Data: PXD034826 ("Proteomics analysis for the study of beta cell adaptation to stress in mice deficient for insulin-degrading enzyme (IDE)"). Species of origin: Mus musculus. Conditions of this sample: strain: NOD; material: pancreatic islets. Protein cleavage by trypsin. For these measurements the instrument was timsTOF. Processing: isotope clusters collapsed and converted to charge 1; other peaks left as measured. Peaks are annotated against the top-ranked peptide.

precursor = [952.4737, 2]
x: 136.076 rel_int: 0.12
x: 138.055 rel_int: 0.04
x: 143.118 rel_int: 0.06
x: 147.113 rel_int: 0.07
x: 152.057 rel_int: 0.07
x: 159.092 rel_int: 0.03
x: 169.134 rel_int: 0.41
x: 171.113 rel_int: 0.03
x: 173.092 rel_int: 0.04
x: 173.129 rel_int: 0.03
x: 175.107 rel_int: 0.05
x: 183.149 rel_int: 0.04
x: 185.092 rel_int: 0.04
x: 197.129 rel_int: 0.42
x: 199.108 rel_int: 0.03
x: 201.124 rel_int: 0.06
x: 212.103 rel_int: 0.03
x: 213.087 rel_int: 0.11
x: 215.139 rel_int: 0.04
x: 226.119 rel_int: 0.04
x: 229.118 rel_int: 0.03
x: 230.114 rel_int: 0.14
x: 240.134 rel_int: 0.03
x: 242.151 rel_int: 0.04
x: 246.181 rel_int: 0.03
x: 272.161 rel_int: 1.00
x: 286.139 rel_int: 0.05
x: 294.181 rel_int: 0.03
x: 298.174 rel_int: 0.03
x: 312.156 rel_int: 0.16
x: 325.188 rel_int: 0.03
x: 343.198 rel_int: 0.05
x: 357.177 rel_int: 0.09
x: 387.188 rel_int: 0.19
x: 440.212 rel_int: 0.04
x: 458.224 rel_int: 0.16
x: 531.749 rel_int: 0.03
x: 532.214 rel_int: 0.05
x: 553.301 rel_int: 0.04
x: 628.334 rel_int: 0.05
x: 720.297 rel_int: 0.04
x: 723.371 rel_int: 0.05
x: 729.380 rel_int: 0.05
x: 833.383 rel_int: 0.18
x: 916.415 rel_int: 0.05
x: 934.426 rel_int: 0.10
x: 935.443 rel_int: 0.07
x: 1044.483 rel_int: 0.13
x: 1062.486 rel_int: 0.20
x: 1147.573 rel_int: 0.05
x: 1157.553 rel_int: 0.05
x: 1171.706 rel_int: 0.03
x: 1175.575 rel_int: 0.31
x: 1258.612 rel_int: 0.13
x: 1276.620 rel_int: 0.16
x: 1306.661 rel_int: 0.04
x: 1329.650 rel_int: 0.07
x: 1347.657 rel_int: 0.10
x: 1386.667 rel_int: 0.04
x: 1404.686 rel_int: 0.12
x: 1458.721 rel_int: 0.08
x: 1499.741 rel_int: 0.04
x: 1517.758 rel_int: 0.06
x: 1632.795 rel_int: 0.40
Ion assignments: y2 +VG = 175.107, y3 +P = 272.161, y4 +D = 387.188, y7 +AGL = 628.334, y8 +T = 729.380, b5 = 532.214, b7 +ST = 720.297, b8 +L = 833.383, b9 +T = 934.426, b10 +Q = 1062.486, b10^2 = 531.749, b11 +I = 1175.575, b12 +T = 1276.620, b13 +A = 1347.657, b14 +G = 1404.686, b15 +L = 1517.758, b16 +D = 1632.795, b9-H2O = 916.415, b10-H2O = 1044.483, b11-H2O = 1157.553, b12-H2O = 1258.612, b13-H2O = 1329.650, b14-H2O = 1386.667, b15-H2O = 1499.741, a11 = 1147.573, internal GL-CO = 143.118, internal PV-CO = 169.134, internal GL = 171.113, internal TA = 173.092, internal DP-CO = 185.092, internal PV = 197.129, internal LD-CO = 201.124, internal TQ-H2O = 212.103, internal DP = 213.087, internal TL = 215.139, internal LD = 229.118, internal TQ = 230.114, internal QI = 242.151, internal GLD = 286.139, internal DPV = 312.156, internal LTQ-H2O = 325.188, internal LTQ = 343.198, internal AGLD = 357.177
Proposed sequence: KAC[Carbamidomethyl]GDSTLTQITAGLDPVG
Confidence: very strong, 99%
Alternatives: none found
Modifications: carbamidomethylation on C3; Theoretical neutral mass: 1902.9357 Da; Matched intensity: 83%; Backbone bonds with an ion: 12 of 18; Protein's organism: Mus musculus; Observed mass: 1902.933 Da; Peptide ends: one end was not made by the enzyme; Stretches of unproven order: K1-D5, S6-T7, V18-G19